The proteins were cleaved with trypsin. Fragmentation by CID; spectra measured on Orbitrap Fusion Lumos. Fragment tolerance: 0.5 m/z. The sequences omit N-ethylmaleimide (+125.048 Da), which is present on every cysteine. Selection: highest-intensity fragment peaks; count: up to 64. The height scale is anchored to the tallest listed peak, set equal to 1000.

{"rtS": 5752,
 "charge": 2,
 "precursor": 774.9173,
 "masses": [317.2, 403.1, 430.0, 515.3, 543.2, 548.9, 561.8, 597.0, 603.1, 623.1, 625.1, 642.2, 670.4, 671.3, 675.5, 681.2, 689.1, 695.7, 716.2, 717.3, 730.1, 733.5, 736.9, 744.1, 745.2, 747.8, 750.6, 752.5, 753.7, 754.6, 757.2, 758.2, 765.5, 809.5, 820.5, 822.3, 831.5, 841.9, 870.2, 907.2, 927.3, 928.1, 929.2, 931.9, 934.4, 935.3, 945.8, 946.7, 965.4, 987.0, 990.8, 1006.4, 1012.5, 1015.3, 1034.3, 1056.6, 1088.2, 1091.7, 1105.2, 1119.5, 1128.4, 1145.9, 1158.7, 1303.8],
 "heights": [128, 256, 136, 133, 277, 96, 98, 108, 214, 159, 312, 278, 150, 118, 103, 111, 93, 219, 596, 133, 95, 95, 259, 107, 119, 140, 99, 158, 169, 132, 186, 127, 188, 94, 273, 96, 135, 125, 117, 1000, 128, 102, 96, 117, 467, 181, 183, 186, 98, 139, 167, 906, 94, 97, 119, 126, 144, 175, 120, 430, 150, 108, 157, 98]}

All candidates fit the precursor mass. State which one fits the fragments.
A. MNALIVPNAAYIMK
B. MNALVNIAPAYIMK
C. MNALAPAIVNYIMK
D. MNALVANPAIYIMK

A, peptide MNALIVPNAAYIMK. A count of matched b and y ions gives 10 for A, 6 for B, 5 for C and 5 for D.

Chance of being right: 0.99
Fragment assignments: b4 at 430.0 | b5 at 543.2 | y5 at 625.1 | b6 at 642.2 | y8 at 907.2 | y9 at 1006.4 | y10 at 1119.5